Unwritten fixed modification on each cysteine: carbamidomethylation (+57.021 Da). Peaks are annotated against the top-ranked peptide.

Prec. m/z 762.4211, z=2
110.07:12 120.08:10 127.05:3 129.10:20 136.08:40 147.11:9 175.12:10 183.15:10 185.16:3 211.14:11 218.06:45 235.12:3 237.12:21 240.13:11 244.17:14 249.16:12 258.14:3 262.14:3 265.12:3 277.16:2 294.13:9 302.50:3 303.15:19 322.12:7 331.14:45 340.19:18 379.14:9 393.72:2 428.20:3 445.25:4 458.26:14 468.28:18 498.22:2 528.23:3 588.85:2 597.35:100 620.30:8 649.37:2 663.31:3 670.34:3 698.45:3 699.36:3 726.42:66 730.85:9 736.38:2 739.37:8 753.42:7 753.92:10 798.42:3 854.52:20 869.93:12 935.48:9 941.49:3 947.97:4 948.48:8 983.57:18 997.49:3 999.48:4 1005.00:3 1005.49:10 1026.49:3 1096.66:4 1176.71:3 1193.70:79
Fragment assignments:
m/z 175.12: y1
m/z 183.15: int IP-CO
m/z 211.14: int IP
m/z 218.06: b2
m/z 240.13: int EK-H2O
m/z 258.14: int EK
m/z 303.15: a3
m/z 331.14: b3
m/z 340.19: int PLE
m/z 428.20: b4
m/z 445.25: y4
m/z 468.28: int PLEK
m/z 597.35: y11^2
m/z 726.42: y7
m/z 753.42: precursor-H2O^2
m/z 753.92: precursor-H2O^2 M+1
m/z 798.42: b7
m/z 854.52: y8
m/z 983.57: y9
m/z 1193.70: y11
Suggested sequence: CGIPLEKPALGVNR
Certainty: confident
Calculated mass: 1522.8290 Da; Mass error: -0.9 ppm; Intensity explained: 62%; Bond coverage: 8 of 13; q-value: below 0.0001; From protein: Uncharacterized protein (100115937, A0A7M7GG25); Position in protein: 79-92; Taxon: Nasonia vitripennis; Precursor neutral mass: 1522.828 Da; Order not shown by the fragments: C1-G2, P8-L10, G11-N13

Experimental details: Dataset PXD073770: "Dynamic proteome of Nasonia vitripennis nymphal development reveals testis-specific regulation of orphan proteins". Species sampled: Nasonia vitripennis. Digested with trypsin. Which instrument? Q Exactive HF.